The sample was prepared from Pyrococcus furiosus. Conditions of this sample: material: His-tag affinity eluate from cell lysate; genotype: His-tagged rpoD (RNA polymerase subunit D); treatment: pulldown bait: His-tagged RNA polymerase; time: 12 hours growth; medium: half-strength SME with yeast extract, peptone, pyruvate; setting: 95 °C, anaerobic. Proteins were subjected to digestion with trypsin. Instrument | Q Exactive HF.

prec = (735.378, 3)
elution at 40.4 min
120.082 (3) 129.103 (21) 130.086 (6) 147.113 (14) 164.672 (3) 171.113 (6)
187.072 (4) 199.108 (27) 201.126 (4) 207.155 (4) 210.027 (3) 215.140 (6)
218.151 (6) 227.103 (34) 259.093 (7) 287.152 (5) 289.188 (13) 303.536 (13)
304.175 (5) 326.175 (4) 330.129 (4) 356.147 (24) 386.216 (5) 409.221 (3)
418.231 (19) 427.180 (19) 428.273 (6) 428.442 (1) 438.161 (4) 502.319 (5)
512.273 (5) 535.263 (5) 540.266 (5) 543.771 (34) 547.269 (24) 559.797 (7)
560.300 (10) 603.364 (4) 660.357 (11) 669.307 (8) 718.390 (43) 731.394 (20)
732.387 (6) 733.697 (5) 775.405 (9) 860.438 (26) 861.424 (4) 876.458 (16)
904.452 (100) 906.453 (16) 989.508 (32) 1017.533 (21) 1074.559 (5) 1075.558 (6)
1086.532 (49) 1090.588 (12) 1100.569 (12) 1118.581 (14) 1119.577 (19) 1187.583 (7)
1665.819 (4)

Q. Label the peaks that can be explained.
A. y(1) +K at 147.11, y(2) +A at 218.15, y(3) +A at 289.19, y(4) +E at 418.23, y(5) +E at 547.27, y(6) +L at 660.36, y(7) +A at 731.39, y(8) +E at 860.44, y(10) +PE at 1086.53, y(10)++ at 543.77, y(11) +T at 1187.58, b(2) +FR at 304.18, b(4) +VV at 502.32, b(5) +T at 603.36, b(6) +D at 718.39, b(7) +G at 775.41, b(8) +E at 904.45, b(9) +I at 1017.53, b(10) +T at 1118.58, b(10)++ at 559.80, y(1)-H2O at 129.10, y(1)-NH3 at 130.09, y(2)-NH3 at 201.13, y(10)-NH3++ at 535.26, b(2)-NH3 at 287.15, b(3)-NH3 at 386.22, b(10)-H2O at 1100.57, a(8) at 876.46, a(10) at 1090.59, int. TP-CO at 171.11, int. GE at 187.07, int. TP at 199.11, int. IT at 215.14, int. PE at 227.10, int. EE at 259.09, int. EEA at 330.13, int. PEE at 356.15, int. PEEA at 427.18, int. PEEAL at 540.27, int. PEEALE at 669.31, immonium F at 120.08, b(10) 13C at 1119.58

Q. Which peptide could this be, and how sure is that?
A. FRVVTDGEITPEEALEEAAK (0.99)